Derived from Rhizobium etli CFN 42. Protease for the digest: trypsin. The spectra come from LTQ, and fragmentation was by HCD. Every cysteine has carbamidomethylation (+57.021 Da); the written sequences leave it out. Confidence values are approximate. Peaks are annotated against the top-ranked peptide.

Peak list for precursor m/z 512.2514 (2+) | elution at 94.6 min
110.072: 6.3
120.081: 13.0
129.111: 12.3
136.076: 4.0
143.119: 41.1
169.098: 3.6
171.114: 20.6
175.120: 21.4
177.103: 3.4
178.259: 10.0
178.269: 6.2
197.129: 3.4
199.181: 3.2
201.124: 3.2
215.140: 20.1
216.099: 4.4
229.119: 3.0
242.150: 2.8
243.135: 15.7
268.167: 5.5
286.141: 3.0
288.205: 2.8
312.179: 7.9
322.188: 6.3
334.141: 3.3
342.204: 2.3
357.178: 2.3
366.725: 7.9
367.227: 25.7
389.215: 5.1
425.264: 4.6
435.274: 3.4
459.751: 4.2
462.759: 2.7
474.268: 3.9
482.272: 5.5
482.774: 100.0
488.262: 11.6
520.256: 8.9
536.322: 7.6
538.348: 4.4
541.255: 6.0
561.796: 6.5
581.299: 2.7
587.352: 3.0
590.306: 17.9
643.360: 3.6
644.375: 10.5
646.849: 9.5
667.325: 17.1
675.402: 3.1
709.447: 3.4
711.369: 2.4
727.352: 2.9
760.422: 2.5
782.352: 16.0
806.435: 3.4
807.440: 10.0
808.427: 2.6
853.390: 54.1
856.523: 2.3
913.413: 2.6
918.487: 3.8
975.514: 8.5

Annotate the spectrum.
175.120 y1 +R, 389.215 y3 +VD, 520.256 y4 +M, 667.325 y5 +F, 782.352 y6 +D, 853.390 y7 +A, 171.114 b2 +AV, 242.150 b3 +A, 357.178 b4 +D, 143.119 a2, 286.141 int VAD, 334.141 int ADF, 120.081 imm(F)

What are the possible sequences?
{"AVADFMVDR": 0.99}

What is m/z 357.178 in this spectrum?
At m/z 357.178 the ion is b4, which denotes the first 4 residues (AVAD), charge 1+.

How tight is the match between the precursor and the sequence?
Calculated m/z 512.2500 implies an error of +2.7 ppm.